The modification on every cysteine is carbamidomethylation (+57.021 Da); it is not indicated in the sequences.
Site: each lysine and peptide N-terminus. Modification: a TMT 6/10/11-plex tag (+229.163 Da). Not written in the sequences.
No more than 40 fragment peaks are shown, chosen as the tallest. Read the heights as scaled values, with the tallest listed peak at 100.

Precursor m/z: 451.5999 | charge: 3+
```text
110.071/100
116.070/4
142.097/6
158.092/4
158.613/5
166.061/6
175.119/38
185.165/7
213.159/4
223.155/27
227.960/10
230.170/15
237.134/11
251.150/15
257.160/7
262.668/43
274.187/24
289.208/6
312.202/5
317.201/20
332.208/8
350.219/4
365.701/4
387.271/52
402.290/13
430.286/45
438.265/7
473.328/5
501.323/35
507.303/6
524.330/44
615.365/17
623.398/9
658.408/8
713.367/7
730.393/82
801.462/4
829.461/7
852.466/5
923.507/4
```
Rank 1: SLANDVHIVR
Assignment confidence: 99%
Other possibilities: nothing close
Mods: only the fixed ones; Calculated mass: 1351.7775 Da; Precursor mass error: +0.3 ppm; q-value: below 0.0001; Protein: Vacuolar protein sorting-associated protein 29 (Vps29, Q9VPX5); Precursor neutral mass: 1351.778 Da
Identified fragments:
110.071  immonium H
730.393  b5
387.271  y3
430.286  b2
524.330  y4
262.668  y4²⁺
175.119  y1
501.323  b3
223.155  int HI-CO
274.187  y2
317.201  b1
615.365  b4
251.150  int HI
230.170  cleaved tag
402.290  a2
237.134  int VH
623.398  y5
829.461  b6
185.165  int IV-CO
257.160  y2-NH3
713.367  b5-NH3
507.303  y4-NH3
289.208  a1
473.328  a3
312.202  y5²⁺
852.466  y7
350.219  int VHI
801.462  a6
158.092  y1-NH3
923.507  y8
213.159  int IV

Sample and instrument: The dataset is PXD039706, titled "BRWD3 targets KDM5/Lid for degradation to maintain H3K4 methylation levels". organism=Drosophila melanogaster. Experimental condition: material: embryos; time: 18-24 h after egg laying; extract: anti-HA immunoprecipitation; mixed conditions: BRWD3-HA IP and Oregon-R control IP, 3 replicates each. The peptides come from proteins digested with trypsin. Acquisition: HCD on Orbitrap Fusion.